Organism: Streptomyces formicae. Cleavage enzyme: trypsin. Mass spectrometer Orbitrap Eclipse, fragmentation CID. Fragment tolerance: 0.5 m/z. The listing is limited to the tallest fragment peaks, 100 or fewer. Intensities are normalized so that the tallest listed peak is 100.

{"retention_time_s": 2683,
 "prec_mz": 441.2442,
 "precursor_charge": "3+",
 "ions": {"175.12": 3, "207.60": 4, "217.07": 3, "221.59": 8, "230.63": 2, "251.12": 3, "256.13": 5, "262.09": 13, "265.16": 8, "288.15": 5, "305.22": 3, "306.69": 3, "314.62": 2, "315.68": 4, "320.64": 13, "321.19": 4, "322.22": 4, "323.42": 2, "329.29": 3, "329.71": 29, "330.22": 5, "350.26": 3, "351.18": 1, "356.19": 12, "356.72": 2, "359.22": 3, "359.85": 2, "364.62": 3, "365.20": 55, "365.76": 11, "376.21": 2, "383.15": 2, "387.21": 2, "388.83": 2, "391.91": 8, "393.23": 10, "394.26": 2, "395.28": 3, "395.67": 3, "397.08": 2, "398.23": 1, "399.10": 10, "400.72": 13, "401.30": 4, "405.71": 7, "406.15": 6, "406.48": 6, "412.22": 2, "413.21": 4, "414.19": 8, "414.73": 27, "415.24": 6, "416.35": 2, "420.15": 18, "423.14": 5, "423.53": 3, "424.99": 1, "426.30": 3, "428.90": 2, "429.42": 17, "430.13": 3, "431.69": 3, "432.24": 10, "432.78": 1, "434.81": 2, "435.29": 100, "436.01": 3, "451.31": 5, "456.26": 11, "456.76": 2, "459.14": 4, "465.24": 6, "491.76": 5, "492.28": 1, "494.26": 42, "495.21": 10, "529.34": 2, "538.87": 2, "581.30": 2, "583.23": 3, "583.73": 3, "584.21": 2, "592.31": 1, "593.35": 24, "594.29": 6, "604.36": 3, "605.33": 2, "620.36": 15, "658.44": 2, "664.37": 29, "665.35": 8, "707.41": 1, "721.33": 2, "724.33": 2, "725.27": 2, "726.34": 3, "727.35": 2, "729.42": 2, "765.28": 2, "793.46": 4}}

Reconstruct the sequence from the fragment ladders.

Neutral mass 1320.711 Da (precursor m/z 441.2442, 3+).

We read the y series from the C-terminus, starting from water plus a proton (19.018):
y1 175.12: +156.10 = R
y2 322.22: +147.10 = F
y3 393.23: +71.01 = A
y4 494.26: +101.03 = T
y5 593.35: +99.09 = V
y6 664.37: +71.02 = A
y7 793.46: +129.09 = E
From the last y ion to the whole peptide (MH+): 528.26 = maybe H + S, after taking off the terminal +304.21; order not shown

Take a proton (1.007) as the start and read the b series from the N-terminus:
b 658.44: +657.43 = a stretch of undetermined residues
b 729.42: +70.98 = A

Together the steps give [528.26]EAVTAFR, with each open stretch written as its mass.

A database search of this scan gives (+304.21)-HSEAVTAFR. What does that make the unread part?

528.26 = (+304.21)-HS (calculated 528.298)
Peptide mass: 1320.711 Da (calculated).

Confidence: very strong, 99%
Peak annotations:
- y(1), 175.12
- y(2), 322.22
- y(3), 393.23
- y(4), 494.26
- y(5), 593.35
- y(6), 664.37
- y(7), 793.46
- b(1)(2+), 221.59
- b(3), 658.44
- b(3)(2+), 329.71
- b(4), 729.42
- b(4)(2+), 365.20
- b(5)(2+), 414.73
- b(4)-H2O(2+), 356.19
- b(6)-H2O(2+), 456.26
- parent-H2O(3+), 435.29
- y(3) isotope, 394.26
- y(4) isotope, 495.21
- y(5) isotope, 594.29
- y(6) isotope, 665.35